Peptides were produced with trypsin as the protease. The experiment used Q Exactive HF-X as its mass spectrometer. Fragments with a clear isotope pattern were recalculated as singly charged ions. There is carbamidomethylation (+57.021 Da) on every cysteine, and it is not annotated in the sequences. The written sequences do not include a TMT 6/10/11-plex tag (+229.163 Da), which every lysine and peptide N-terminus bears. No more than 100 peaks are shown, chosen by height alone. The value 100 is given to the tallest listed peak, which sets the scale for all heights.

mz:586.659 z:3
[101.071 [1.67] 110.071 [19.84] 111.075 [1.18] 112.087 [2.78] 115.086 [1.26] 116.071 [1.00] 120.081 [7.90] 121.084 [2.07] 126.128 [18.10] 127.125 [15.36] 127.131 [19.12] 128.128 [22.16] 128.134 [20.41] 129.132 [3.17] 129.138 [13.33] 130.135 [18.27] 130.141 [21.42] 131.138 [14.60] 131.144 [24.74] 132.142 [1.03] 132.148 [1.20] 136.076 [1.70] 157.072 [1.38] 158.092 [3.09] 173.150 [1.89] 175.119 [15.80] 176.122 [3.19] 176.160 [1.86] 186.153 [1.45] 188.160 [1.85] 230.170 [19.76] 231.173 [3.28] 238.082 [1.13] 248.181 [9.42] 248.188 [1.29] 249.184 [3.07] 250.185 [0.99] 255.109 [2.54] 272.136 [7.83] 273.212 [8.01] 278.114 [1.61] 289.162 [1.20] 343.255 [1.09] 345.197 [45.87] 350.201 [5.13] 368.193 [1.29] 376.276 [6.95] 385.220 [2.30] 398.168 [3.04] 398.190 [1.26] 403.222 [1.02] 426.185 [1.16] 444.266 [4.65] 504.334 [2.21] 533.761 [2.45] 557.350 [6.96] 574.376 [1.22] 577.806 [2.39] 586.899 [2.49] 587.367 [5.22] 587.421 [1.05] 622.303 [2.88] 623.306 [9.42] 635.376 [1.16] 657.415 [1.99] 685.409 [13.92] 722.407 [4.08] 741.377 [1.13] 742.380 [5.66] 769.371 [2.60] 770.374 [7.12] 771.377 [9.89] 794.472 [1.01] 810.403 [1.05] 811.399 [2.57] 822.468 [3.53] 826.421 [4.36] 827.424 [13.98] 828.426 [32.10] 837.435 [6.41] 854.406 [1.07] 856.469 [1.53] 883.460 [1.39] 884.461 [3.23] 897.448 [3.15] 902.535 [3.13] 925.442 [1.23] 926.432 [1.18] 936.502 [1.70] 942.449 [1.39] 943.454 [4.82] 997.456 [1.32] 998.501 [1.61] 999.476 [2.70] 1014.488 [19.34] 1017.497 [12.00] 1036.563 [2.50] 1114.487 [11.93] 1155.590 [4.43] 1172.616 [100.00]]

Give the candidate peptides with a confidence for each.
DVLQHVDSMQK, probability 0.99

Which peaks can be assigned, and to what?
y1 = 376.28; y2 = 504.33; y3 = 635.38; y4 = 722.41; y5 = 837.44; y6 = 936.50; b1 = 345.20; b2 = 444.27; b3 = 557.35; b4 = 685.41; b5 = 822.47; b7 = 1036.56; b5-NH3 2+ = 403.22; a4 = 657.42; a5 = 794.47; immonium Q = 101.07; immonium H = 110.07; cleaved tag = 230.17; reporter = 126.13; reporter = 127.13; reporter = 127.13; reporter = 128.13; reporter = 128.13; reporter = 129.13; reporter = 129.14; reporter = 130.14; reporter = 130.14; reporter = 131.14; reporter = 131.14; immonium H M+1 = 111.08; reporter M+1 = 132.14; reporter M+1 = 132.15; cleaved tag M+1 = 231.17